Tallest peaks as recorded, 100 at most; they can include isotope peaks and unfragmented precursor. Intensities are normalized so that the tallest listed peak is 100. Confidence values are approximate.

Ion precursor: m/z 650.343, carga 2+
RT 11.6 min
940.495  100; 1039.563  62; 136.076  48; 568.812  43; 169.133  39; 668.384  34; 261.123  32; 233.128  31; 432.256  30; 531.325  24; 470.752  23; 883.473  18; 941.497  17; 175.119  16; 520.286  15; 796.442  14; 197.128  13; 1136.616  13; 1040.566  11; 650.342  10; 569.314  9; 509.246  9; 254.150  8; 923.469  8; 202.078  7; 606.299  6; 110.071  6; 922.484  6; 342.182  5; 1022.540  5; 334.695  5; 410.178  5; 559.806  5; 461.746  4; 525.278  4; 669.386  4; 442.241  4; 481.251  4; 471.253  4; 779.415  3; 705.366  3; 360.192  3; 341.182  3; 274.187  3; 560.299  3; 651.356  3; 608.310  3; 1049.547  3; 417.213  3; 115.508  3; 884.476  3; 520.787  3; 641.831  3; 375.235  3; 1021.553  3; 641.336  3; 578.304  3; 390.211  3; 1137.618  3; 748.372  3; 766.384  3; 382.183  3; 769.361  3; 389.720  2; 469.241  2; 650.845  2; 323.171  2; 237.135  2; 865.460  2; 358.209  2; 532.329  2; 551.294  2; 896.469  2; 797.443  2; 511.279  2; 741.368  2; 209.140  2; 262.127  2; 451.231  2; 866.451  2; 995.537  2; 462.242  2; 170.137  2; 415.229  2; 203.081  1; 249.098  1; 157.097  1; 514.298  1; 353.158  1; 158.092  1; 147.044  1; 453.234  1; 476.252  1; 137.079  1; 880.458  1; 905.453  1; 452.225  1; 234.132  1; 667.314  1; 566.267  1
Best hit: YPVGSQHVGTVR, probability 99%
Mods: none
Chemical formula: C57H90N18O17
Share of listed intensity explained: 91%
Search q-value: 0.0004
Precursor neutral mass: 1298.671 Da
Ions assigned:
mz,ion
175.119,y1
274.187,y2
375.235,y3
432.256,y4
531.325,y5
668.384,y6
334.695,y6^2
796.442,y7
883.473,y8
442.241,y8^2
940.495,y9
470.752,y9^2
1039.563,y10
520.286,y10^2
1136.616,y11
568.812,y11^2
261.123,b2
360.192,b3
417.213,b4
769.361,b7
158.092,y1-NH3
358.209,y3-NH3
415.229,y4-NH3
514.298,y5-NH3
779.415,y7-NH3
389.720,y7-H2O^2
390.211,y7-NH3^2
865.460,y8-H2O
866.451,y8-NH3
922.484,y9-H2O
923.469,y9-NH3
461.746,y9-H2O^2
462.242,y9-NH3^2
1021.553,y10-H2O
1022.540,y10-NH3
511.279,y10-H2O^2
559.806,y11-H2O^2
560.299,y11-NH3^2
342.182,b3-H2O
233.128,a2
741.368,a7
641.336,prec-H2O^2
641.831,prec-NH3^2
650.342,prec^2
157.097,internal VG
169.133,internal PV-CO
197.128,internal PV
209.140,internal HV-CO
237.135,internal HV
254.150,internal PVG
341.182,internal PVGS
353.158,internal SQH
410.178,internal GSQH
452.225,internal SQHV
469.241,internal PVGSQ
606.299,internal PVGSQH
110.071,Imm-H
136.076,Imm-Y
137.079,Imm-Y+i
170.137,internal PV-CO+i
234.132,a2+i
262.127,b2+i
471.253,y9^2+i
520.787,y10^2+i
532.329,y5+i
569.314,y11^2+i
650.845,prec^2+i
669.386,y6+i
797.443,y7+i
884.476,y8+i
941.497,y9+i
1040.566,y10+i
1137.618,y11+i

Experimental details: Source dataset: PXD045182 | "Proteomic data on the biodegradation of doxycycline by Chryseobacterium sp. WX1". The sample is from Chryseobacterium sp. P567. Sample details: strain: WX1; material: cells; time: 24 h; medium: doxycycline degradation medium. The proteins were cleaved with trypsin. Acquisition details: instrument Orbitrap Exploris 480, fragmentation HCD.